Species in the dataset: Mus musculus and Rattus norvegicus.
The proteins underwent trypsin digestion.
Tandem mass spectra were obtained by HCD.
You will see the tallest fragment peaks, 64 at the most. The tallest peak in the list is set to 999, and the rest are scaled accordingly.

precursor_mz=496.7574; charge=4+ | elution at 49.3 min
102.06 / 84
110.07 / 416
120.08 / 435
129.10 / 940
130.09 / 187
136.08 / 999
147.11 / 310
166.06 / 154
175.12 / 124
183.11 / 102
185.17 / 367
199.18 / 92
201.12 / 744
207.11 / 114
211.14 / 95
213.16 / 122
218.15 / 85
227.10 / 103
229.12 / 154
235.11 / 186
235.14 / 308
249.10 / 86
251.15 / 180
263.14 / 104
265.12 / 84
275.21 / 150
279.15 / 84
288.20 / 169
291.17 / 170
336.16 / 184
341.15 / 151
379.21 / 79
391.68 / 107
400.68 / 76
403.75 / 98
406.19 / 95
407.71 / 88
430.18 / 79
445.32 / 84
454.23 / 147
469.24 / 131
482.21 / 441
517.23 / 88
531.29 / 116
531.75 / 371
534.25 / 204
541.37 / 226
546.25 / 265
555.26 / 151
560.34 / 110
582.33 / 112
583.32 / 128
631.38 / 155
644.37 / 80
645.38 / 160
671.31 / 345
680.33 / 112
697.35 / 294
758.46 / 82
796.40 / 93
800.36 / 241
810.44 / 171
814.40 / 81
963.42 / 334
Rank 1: [Formyl]-HLNLEYHSSMIADAVKK (leaning, 65%); else HLNLEYHS[Formyl]SMIADAVKK (doubtful, 5%); else HLNLEYHSS[Formyl]MIADAVKK (doubtful, 5%); else something else (doubtful, 25%)
The peaks do not settle the modification site.
Annotated peaks under the best match:
102.06: immonium E
110.07: immonium H
129.10: y_1-H2O
130.09: y_1-NH3
136.08: immonium Y
147.11: y_1
166.06: b_1
251.15: a_2
275.21: y_2
279.15: b_2
430.18: internal EYH
445.32: y_4
546.25: b_9-H2O^2+
555.26: b_9^2+
560.34: y_5
631.38: y_6